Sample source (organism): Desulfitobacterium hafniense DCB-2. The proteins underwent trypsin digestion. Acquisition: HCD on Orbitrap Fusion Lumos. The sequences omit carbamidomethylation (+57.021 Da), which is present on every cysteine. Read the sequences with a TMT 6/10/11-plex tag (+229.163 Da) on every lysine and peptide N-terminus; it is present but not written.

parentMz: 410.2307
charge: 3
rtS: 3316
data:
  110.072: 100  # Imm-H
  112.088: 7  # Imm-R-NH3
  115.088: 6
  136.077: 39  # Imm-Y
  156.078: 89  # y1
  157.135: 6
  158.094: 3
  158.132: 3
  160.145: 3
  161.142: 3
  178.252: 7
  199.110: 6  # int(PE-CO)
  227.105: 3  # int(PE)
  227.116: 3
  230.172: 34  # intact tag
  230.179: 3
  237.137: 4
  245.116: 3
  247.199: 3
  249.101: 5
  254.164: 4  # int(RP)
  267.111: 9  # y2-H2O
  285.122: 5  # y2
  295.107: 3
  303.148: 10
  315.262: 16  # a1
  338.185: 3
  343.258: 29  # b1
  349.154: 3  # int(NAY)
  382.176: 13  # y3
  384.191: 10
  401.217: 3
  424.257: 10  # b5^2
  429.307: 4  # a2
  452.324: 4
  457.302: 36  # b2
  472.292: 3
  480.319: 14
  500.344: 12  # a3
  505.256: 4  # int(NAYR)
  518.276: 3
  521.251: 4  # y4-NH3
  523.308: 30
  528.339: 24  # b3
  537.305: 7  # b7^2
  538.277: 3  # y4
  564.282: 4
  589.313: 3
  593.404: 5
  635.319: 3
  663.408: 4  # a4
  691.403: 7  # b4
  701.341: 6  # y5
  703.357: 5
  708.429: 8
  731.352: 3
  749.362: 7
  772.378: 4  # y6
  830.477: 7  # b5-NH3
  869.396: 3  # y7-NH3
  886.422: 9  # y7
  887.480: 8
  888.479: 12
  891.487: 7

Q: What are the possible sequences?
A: {"INAYRPEH": "99%"}

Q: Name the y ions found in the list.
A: y1, y2, y3, y4, y5, y6 and y7.

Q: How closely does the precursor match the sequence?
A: Theoretical m/z 410.2260; mass error +11.3 ppm.